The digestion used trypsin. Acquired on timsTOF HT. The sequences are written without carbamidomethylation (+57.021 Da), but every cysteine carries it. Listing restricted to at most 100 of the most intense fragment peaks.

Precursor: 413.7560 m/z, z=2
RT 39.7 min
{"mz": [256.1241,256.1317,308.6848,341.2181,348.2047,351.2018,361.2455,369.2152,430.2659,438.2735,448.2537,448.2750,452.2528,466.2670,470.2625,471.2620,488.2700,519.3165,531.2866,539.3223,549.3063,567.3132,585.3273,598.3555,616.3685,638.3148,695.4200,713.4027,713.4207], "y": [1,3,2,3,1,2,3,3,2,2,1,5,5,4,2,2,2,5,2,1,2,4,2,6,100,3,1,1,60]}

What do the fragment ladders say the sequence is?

A precursor at m/z 413.7560 with charge 2+ means a neutral mass of 825.497 Da.

y-ion ladder, read starting at the C-terminus, from H2O plus a proton (19.018):
y? 361.2455: +342.2277 = residues left unassigned
y? 448.2750: +87.0295 = S
y? 519.3165: +71.0415 = A
y? 616.3685: +97.0520 = P
y? 713.4207: +97.0522 = P
Remainder from the last y ion to MH+: 113.08 = L/I

What the steps support is LPPAS{342.2277}; they leave the rest open. L = Leu or Ile.

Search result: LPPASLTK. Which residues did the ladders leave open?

342.2277: LTK, 342.227 by calculation
Total: 825.496 Da calculated, 825.497 Da from the precursor.

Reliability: near certain
Identified fragments: int(PAS) at 256.1317, y6^2 at 308.6848, y7-H2O^2 at 348.2047, y3 at 361.2455, int(PASL) at 369.2152, y4-H2O at 430.2659, a5 at 438.2735, b5-H2O at 448.2537, y4 at 448.2750, b5 at 466.2670, int(PASLT) at 470.2625, y5 at 519.3165, int(PPASLT) at 567.3132, y6-H2O at 598.3555, y6 at 616.3685, y7 at 713.4207